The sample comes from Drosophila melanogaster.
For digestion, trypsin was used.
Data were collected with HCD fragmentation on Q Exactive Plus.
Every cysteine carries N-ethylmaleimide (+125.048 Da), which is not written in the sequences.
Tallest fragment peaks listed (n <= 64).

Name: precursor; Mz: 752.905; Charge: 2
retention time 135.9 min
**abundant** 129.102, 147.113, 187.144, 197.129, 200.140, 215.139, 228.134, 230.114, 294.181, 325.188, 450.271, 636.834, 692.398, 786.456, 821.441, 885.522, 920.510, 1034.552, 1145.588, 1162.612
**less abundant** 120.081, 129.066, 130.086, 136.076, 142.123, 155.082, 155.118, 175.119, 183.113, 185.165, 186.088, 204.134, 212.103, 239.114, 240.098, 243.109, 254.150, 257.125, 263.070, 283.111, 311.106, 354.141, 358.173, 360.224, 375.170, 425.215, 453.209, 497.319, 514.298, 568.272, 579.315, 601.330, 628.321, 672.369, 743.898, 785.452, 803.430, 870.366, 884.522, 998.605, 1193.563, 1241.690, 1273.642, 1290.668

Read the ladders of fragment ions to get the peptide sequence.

Converting the precursor at m/z 752.905 (2+) to neutral mass gives 1503.795 Da.

y series (read from the C-terminus; start 19.018, water plus a proton):
y1 147.113: +128.095 = K
y2 294.181: +147.068 = F
y 450.271: +156.090 = a gap (could be R, or G + V, in either order)
y 579.315: +129.044 = E
y 692.398: +113.083 = L/I
y 821.441: +129.043 = E
y 920.510: +99.069 = V
y 1034.552: +114.042 = N
y 1162.612: +128.060 = Q
y 1290.668: +128.056 = Q
Subtracting the last y ion from MH+: 214.13 = a gap (could be L/I + T, in either order)

Combined: (214.13 Da)QQNVELE(156.090 Da)FK. These steps give only the mass of each gap. L is written for L/I.

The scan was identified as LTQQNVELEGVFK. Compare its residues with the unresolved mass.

214.13 Da is LT, whose residues add up to 214.132.
156.090 Da is GV, whose residues add up to 156.090.
Its calculated mass is 1503.793 Da, and the precursor gives 1503.795.

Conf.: 99%
Annotation:
y1+	147.113
y2+	294.181
y4+	450.271
y5+	579.315
y6+	692.398
y7+	821.441
y8+	920.510
y9+	1034.552
y10+	1162.612
y11+	1290.668
b2+	215.139
y1-H2O+	129.102
y1-NH3+	130.086
y7-H2O+	803.430
y10-NH3+	1145.588
y11-NH3+	1273.642
y11-H2O++	636.834
b2-H2O+	197.129
b3-H2O+	325.188
b5-NH3+	568.272
a2+	187.144
p-H2O++	743.898
internal TQ-H2O	212.103
internal TQ	230.114
internal QN	243.109
internal QQ	257.125
internal TQQ	358.173
Imm-F	120.081